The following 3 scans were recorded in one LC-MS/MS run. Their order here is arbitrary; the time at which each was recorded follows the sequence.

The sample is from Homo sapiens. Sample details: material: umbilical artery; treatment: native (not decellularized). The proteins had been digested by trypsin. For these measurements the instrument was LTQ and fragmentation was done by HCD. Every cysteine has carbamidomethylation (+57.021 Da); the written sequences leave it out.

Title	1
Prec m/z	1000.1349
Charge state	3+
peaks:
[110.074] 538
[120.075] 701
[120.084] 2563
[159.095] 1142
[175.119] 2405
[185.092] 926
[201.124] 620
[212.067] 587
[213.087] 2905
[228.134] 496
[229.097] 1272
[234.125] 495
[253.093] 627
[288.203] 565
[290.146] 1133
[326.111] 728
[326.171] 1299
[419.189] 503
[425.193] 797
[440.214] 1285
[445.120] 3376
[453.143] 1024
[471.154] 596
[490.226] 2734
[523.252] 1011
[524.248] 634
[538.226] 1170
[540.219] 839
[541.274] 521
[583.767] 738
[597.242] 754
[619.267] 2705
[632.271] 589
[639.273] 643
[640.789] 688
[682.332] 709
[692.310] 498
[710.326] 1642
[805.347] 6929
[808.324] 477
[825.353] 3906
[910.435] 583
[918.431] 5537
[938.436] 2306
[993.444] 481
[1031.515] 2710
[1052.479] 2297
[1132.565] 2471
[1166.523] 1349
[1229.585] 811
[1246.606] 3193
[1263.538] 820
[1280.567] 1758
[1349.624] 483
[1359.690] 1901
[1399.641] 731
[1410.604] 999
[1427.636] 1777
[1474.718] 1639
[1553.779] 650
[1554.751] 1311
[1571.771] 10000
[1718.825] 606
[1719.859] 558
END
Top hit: WTHDGIDINNNFPDLNTLLWEAEDR
Conf.: secure, 99%
Labelled peaks: y(13) = 1571.771 | y(6) = 805.347 | y(7) = 918.431 | b(7) = 825.353 | y(10) = 1246.606 | PD internal = 213.087 | y(4) = 490.226 | y(8) = 1031.515 | y(5) = 619.267 | y(9) = 1132.565 | y(1) = 175.119 | b(8) = 938.436 | b(9) = 1052.479 | y(11) = 1359.690 | b(12) = 1427.636 | b(11) = 1280.567 | b(6) = 710.326 | y(12) = 1474.718 | b(10) = 1166.523 | y(13)-NH3 = 1554.751 | PDL internal = 326.171 | PDLN internal = 440.214 | y(2) = 290.146 | b(12)-NH3 = 1410.604 | PD-CO internal = 185.092 | b(4) = 540.219 | b(11)-NH3 = 1263.538 | y(10)-NH3 = 1229.585 | b(3) = 425.193 | b(5) = 597.242 | b(10)(2+) = 583.767 | a(12) = 1399.641 | a(6) = 682.332 | b(11)(2+) = 640.789 | HD internal = 253.093 | y(14) = 1718.825 | b(11)-NH3(2+) = 632.271 | y(3) = 419.189 | b(6)-H2O = 692.310 | IN internal = 228.134
RT (min): 154.1

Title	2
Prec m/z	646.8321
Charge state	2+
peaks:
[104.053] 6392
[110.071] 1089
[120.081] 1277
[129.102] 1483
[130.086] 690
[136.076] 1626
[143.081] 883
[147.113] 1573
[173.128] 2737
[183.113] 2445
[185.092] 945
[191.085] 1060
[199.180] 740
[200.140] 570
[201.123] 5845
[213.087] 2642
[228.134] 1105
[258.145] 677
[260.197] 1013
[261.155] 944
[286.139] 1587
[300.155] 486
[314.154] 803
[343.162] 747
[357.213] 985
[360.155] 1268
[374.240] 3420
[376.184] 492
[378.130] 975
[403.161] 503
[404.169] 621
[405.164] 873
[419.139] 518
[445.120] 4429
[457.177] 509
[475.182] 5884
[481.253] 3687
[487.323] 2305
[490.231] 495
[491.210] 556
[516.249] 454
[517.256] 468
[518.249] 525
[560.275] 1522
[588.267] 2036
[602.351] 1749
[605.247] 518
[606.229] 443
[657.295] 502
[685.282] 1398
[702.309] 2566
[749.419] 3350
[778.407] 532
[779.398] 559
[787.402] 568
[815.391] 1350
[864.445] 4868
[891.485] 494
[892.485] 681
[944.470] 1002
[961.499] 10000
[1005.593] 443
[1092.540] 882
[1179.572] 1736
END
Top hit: ISMPDFDLNLK
Conf.: secure, 99%
Labelled peaks: y(8) = 961.499 | imm M = 104.053 | PDFD internal = 475.182 | b(2) = 201.123 | y(7) = 864.445 | y(8)(2+) = 481.253 | y(3) = 374.240 | y(6) = 749.419 | a(2) = 173.128 | PD internal = 213.087 | PDFDLN internal = 702.309 | b(2)-H2O = 183.113 | y(4) = 487.323 | PDFDL internal = 588.267 | y(5) = 602.351 | y(10) = 1179.572 | y(1) = 147.113 | y(1)-H2O = 129.102 | imm F = 120.081 | PDF internal = 360.155 | LN internal = 228.134 | y(2) = 260.197 | y(8)-NH3 = 944.470 | y(3)-NH3 = 357.213 | DFD internal = 378.130 | PD-CO internal = 185.092 | y(9) = 1092.540 | b(3)-H2O = 314.154 | DLN internal = 343.162 | y(1)-NH3 = 130.086 | LN-CO internal = 200.140 | DFDL internal = 491.210 | FDLN internal = 490.231 | FDL internal = 376.184
RT (min): 125.2

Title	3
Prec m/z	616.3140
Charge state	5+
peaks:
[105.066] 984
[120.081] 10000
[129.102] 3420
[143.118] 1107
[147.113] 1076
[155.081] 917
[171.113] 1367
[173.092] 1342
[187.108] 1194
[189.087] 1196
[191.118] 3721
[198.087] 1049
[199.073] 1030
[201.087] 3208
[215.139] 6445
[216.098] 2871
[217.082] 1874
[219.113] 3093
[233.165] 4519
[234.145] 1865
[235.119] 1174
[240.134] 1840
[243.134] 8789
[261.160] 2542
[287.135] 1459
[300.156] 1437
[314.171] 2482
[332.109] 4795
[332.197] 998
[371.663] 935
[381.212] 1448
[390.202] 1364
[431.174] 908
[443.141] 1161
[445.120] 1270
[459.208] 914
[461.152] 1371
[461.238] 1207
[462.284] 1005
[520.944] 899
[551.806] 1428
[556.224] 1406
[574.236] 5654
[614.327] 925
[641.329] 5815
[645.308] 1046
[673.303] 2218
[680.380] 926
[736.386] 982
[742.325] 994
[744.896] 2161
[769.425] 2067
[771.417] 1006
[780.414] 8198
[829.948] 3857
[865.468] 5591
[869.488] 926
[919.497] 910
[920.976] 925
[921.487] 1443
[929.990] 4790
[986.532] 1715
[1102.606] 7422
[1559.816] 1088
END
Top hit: LESEDVSQAFLEAVAEEKPHVKPYFSK
Conf.: secure, 99%
Labelled peaks: imm F = 120.081 | b(2) = 243.134 | y(13)(2+) = 780.414 | y(9) = 1102.606 | a(2) = 215.139 | y(5) = 641.329 | b(5) = 574.236 | y(15)(2+) = 865.468 | SED internal = 332.109 | y(16)(2+) = 929.990 | FL-CO internal = 233.165 | y(14)(2+) = 829.948 | AF-CO internal = 191.118 | y(1)-H2O = 129.102 | EA internal = 201.087 | AF internal = 219.113 | SQ internal = 216.098 | FL internal = 261.160 | LEA internal = 314.171 | b(6) = 673.303 | y(12)(2+) = 744.896 | y(6) = 769.425 | ES internal = 217.082 | y(2) = 234.145 | y(17)(2+) = 986.532 | SQA internal = 287.135 | y(3) = 381.212 | EAV internal = 300.156 | y(9)(2+) = 551.806 | b(5)-H2O = 556.224 | ESED internal = 461.152 | AV internal = 171.113 | FLE internal = 390.202 | EA-CO internal = 173.092 | AFLE internal = 461.238 | ES-CO internal = 189.087 | VS internal = 187.108 | PH internal = 235.119 | AV-CO internal = 143.118 | y(13) = 1559.816 | y(1) = 147.113 | SQ-H2O internal = 198.087 | a(6) = 645.308 | ES-H2O internal = 199.073 | y(13)-H2O(2+) = 771.417 | KPHV internal = 462.284 | AFL internal = 332.197 | b(7)-H2O = 742.325 | y(12)-NH3(2+) = 736.386 | y(11)(2+) = 680.380 | y(16)-H2O(2+) = 920.976 | b(4) = 459.208 | SEDV internal = 431.174
RT (min): 119.6